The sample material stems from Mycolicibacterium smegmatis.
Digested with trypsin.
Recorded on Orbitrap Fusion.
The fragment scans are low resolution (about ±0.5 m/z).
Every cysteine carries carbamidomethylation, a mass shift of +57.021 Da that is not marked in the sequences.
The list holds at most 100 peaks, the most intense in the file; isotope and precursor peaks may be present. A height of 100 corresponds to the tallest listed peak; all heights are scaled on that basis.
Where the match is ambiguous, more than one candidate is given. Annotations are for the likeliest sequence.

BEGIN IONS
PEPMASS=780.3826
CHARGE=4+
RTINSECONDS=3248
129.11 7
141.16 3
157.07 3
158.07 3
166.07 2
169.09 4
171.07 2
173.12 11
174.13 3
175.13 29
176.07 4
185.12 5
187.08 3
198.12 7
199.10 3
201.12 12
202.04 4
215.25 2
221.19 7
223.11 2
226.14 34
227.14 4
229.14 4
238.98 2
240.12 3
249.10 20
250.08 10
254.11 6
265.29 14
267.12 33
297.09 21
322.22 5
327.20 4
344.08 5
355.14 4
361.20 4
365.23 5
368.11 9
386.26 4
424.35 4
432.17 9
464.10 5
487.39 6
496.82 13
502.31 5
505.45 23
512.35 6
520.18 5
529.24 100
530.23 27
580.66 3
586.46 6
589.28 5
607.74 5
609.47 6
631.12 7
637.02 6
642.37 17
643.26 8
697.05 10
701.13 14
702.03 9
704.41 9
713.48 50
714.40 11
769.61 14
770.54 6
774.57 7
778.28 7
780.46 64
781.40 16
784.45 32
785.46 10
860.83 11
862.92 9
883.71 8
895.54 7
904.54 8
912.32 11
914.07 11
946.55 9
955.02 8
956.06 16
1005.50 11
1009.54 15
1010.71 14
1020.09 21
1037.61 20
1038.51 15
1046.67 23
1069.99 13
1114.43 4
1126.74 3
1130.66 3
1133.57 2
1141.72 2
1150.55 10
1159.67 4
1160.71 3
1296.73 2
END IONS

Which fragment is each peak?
{"175.13": "y1 +R", "361.20": "y3 +AD", "432.17": "y4 +A", "529.24": "y5 +P", "265.29": "y5^2", "642.37": "y6 +L", "713.48": "y7 +A", "784.45": "y8 +A", "1009.54": "y10 +PQ", "505.45": "y10^2", "267.12": "b2 +EH", "520.18": "b5 +PGV", "1159.67": "b10", "1296.73": "b11 +H", "249.10": "b2-18", "502.31": "b5-18", "1141.72": "b10-18", "912.32": "y17^2 or y9", "1046.67": "b18-18^2 or b9", "530.23": "y5 13C", "643.26": "y6 13C", "714.40": "y7 13C", "785.46": "y8 13C", "1160.71": "b10 13C"}

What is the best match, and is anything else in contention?
EHPGVLHLYIHTM(+15.99)EM(+15.99)STTPQAALPAADR
ID confidence: 99%
Next best: none found